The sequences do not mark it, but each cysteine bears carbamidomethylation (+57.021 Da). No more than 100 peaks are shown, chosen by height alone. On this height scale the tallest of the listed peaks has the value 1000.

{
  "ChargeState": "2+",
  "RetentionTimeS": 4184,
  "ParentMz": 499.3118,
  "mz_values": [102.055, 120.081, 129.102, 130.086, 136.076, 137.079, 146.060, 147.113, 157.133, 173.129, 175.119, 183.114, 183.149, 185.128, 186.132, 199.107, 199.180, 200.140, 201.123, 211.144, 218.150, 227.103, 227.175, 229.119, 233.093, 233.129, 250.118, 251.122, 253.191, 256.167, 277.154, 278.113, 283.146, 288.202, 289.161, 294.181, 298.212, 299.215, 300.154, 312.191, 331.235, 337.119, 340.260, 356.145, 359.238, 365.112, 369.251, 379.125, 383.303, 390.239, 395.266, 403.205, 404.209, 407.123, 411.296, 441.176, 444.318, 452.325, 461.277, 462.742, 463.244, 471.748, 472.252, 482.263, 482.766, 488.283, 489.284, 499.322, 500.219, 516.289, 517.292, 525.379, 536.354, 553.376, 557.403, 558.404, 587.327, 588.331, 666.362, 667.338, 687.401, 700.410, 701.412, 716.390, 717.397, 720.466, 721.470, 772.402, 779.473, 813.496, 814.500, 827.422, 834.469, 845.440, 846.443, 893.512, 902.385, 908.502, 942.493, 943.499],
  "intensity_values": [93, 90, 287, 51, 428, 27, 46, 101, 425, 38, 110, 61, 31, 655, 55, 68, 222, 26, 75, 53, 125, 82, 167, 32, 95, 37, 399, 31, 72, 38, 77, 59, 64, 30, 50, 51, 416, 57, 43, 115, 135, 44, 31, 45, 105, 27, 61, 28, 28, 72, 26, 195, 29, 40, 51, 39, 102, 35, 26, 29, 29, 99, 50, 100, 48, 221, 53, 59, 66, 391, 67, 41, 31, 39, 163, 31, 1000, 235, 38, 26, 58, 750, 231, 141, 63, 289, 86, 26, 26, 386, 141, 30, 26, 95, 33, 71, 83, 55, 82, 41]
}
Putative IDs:
1. ALLLAINGGR (confidence 0.99)
Molecular formula: C44H80N14O12 | Calculated mass: 996.6080 Da | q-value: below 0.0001 | Measured neutral mass: 996.609 Da
Matched peaks: a2 157.133 | y1 175.119 | b2 185.128 | b2 iso1 186.132 | LL-28 internal 199.180 | LL internal 227.175 | y3 289.161 | b3 298.212 | b3 iso1 299.215 | LLL internal 340.260 | a4 383.303 | y4 403.205 | y4 iso1 404.209 | b4 411.296 | y5 516.289 | y5 iso1 517.292 | y6 587.327 | y6 iso1 588.331 | y7 700.410 | y7 iso1 701.412 | y8 813.496 | y8 iso1 814.500
Looks chimeric with: KIPLTPEEVEALR (3+), giving y2 288.202 | y3 359.238 | b4 452.325 | y4 488.283 | y6 716.390 | y7 845.440 | y8 942.493

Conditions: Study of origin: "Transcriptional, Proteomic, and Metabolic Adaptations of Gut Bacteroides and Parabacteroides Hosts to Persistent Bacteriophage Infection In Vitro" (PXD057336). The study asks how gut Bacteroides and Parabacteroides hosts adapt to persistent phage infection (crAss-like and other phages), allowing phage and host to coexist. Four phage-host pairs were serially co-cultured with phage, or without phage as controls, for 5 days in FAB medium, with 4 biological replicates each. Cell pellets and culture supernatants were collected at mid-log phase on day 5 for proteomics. Digestion protease: trypsin. Instrument: Orbitrap Exploris 480; fragmentation: HCD.